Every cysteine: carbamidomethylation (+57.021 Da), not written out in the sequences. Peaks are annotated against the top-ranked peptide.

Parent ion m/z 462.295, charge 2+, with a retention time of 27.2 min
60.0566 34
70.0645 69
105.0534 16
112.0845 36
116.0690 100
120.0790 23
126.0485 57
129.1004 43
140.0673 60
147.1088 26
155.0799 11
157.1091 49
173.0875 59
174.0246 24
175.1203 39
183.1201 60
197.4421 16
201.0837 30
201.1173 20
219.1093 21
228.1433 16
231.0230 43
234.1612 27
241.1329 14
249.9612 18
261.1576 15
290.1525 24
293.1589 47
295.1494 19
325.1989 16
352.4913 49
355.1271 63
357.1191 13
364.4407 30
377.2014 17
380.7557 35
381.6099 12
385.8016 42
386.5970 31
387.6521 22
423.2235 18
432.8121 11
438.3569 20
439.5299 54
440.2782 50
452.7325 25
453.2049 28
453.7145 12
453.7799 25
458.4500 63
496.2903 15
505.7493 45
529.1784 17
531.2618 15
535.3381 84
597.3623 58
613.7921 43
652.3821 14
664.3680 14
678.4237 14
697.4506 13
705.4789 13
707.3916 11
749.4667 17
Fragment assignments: y1 +R (175.1203), b2 +RA (228.1433), b3 +P (325.1989), b5 +PL (535.3381), b7 +LT (749.4667), y1-H2O (157.1091), y6-H2O (678.4237), parent-NH3^2+ (453.7799), immonium P (70.0645)
Rank 1: RAPPLLTR
P(correct): 0.90
Theoretical neutral mass: 922.5712 Da
Intensity explained: 16%
Order not fixed by the main ion series: R1-A2, P4-L5, L6-T7

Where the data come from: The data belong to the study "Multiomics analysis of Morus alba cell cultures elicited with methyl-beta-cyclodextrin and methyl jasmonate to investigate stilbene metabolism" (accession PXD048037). The sample was obtained from Morus alba. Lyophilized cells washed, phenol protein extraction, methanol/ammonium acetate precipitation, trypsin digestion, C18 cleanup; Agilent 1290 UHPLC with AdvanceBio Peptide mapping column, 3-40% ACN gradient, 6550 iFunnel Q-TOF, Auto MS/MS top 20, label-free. Digestion: trypsin. Fragmentation by CID; spectra measured on 6550 iFunnel Q-TOF LC/MS.